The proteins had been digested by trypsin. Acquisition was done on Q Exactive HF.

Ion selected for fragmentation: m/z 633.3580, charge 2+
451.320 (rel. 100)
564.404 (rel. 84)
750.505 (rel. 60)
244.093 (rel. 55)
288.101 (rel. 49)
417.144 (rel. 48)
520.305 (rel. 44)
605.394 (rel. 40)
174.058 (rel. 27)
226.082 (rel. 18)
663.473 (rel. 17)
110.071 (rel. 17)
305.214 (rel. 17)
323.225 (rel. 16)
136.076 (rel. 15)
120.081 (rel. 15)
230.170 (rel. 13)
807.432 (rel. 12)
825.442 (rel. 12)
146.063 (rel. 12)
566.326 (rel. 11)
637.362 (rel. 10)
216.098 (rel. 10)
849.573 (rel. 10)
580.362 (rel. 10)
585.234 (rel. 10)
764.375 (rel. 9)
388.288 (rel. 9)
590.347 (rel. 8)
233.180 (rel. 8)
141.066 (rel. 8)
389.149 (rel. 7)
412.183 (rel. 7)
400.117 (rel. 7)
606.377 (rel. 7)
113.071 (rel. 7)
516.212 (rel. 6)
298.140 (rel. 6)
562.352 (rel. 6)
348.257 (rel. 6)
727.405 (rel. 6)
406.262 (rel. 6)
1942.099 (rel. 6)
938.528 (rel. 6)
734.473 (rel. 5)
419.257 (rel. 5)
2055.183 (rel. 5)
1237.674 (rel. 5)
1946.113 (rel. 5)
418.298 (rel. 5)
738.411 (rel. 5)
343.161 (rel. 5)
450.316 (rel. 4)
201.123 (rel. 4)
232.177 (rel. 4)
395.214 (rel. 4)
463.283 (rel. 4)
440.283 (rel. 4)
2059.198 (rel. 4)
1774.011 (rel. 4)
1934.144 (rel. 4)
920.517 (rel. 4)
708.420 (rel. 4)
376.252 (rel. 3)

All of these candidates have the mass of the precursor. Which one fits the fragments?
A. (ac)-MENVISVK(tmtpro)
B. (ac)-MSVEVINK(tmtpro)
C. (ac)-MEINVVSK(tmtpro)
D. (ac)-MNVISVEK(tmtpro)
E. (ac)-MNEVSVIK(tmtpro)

Answer: E, (ac)-MNEVSVIK(tmtpro). Matched ions (b and y): 6 for A, 2 for B, 2 for C, 5 for D and 9 for E.

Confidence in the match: near certain, 99%
Fragment assignments: 146.063 a1+, 174.058 b1+, 216.098 internal NE-CO, 226.082 internal NE-H2O, 244.093 internal NE, 288.101 b2+, 305.214 whole tag, 343.161 internal NEV, 389.149 a3+, 400.117 b3-NH3+, 417.144 b3+, 451.320 y1+, 516.212 b4+, 564.404 y2+, 585.234 b5-H2O+, 663.473 y3+, 750.505 y4+, 849.573 y5+
Likely also present: (tmtpro)-NFATSLYSM(ox)IK(tmtpro), charge 3, m/z 633.69; its peaks: 566.326 b2+, 637.362 b3+, 738.411 b4+, 825.442 b5+, 938.528 b6+